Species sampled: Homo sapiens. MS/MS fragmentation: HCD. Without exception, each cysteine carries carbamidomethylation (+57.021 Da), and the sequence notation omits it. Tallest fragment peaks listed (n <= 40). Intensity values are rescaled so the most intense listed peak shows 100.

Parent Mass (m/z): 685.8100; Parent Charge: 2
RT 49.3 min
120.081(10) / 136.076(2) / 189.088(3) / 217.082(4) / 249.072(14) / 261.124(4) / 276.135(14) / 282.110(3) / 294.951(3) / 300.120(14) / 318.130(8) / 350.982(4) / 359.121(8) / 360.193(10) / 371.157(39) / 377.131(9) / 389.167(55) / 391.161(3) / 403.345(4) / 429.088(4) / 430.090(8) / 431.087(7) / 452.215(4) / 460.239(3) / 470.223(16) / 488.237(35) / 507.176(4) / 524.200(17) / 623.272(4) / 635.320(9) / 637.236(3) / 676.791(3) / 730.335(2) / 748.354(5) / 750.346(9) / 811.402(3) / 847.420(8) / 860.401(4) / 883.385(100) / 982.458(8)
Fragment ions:
mz,ion
249.072,y2 +DD
377.131,y3 +Q
524.200,y4 +F
623.272,y5 +V
883.385,y7 +PY
982.458,y8 +V
217.082,b2 +DT
318.130,b3 +T
389.167,b4 +A
488.237,b5 +V
748.354,b7 +PY
847.420,b8 +V
359.121,y3-H2O
507.176,y4-NH3
300.120,b3-H2O
371.157,b4-H2O
470.223,b5-H2O
730.335,b7-H2O
189.088,a2
460.239,a5
261.124,int. PY
276.135,int. FQ
360.193,int. VPY
391.161,int. FQD
635.320,int. PYVFQ
750.346,int. PYVFQD
120.081,imm(F)
136.076,imm(Y)
Suggested sequence: DTTAVPYVFQDD (99%)
PTMs: none
Matched intensity: 90%
Bond coverage: 8 of 11
Order not fixed by the main ion series: D1-T2, P6-Y7